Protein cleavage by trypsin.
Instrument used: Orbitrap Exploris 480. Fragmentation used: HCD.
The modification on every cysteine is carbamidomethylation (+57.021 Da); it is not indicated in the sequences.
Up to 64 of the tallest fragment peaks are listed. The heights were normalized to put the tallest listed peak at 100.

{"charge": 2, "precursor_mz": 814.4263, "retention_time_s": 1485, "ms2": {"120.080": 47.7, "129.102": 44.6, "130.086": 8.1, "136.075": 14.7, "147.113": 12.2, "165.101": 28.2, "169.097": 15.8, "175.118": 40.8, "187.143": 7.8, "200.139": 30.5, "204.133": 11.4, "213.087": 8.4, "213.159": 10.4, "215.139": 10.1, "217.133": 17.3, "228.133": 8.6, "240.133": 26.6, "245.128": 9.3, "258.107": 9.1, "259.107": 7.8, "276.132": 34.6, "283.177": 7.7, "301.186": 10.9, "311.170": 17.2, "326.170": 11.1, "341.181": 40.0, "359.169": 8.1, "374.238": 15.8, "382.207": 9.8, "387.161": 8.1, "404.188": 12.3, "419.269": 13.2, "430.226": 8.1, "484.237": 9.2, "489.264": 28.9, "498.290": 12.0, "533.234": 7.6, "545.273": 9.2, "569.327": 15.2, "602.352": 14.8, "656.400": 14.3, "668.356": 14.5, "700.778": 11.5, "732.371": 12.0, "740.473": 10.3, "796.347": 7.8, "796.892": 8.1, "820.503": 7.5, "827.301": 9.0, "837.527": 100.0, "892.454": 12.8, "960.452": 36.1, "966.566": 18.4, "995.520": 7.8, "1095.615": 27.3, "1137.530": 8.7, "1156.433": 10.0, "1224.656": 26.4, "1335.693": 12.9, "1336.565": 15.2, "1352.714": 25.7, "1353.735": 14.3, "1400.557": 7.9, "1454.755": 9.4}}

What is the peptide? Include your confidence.
#1 FQQEEEPPKNLLR - 0.99

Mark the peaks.
imm(F) 120.080
y1 175.118
b2-NH3 259.107
b2 276.132
b3-NH3 387.161
b3 404.188
y7++ 419.269
b4 533.234
y11-NH3++ 668.356
y12-NH3++ 732.371
y6 740.473
y7-NH3 820.503
y7 837.527
y8 966.566
y9 1095.615
y10 1224.656
y11-NH3 1335.693
y11 1352.714

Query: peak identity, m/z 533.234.
m/z 533.234 is assigned as b4, that is, the first 4 residues (FQQE), charge 1+.

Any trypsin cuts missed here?
After K9; 1 in total.

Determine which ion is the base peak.
You are looking at y7 at m/z 837.527, which corresponds to the last 7 residues (PPKNLLR), charge 1+.